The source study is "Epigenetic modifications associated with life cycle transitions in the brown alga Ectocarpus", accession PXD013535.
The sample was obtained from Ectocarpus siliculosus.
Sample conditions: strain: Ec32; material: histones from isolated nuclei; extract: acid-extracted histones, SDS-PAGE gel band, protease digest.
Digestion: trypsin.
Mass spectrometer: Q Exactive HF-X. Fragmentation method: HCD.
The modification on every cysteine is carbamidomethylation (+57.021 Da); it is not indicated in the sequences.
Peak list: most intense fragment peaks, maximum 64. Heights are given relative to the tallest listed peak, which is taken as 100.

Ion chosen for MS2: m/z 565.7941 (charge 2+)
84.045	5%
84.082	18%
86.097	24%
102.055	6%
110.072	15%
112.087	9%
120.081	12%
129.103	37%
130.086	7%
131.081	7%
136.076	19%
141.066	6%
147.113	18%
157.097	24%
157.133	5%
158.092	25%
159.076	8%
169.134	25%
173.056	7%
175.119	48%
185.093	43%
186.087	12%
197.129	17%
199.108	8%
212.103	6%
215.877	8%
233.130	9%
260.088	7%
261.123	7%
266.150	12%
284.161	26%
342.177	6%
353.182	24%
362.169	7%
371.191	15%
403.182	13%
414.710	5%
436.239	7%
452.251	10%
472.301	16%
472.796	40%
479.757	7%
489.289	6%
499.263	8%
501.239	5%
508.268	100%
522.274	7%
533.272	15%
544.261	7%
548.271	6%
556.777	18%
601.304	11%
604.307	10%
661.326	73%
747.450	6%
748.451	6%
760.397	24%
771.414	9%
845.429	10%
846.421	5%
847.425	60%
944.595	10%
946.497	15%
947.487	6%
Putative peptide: SPVSVGASSPSR (secure)
Modifications: none | Molecular formula: C46H79N15O18 | Monoisotopic mass: 1129.5728 Da | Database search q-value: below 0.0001 | Protein: Splicing factor PWI domain-containing protein / RNA recognition motif (RRM)-containing protein (Esi_0136_0066, D7FJT5) | Organism: Ectocarpus siliculosus | Order not shown by the fragments: S8-S11
Assigned peaks:
175.119 y1
533.272 y5
604.307 y6
661.326 y7
760.397 y8
847.425 y9
946.497 y10
522.274 y11^2+
185.093 b2
284.161 b3
371.191 b4
158.092 y1-NH3
342.177 y3-NH3
266.150 b3-H2O
353.182 b4-H2O
452.251 b5-H2O
157.097 a2
131.081 int AS-CO
141.066 int AS-H2O
159.076 int AS
169.134 int PV-CO
197.129 int PV
112.087 immonium R-NH3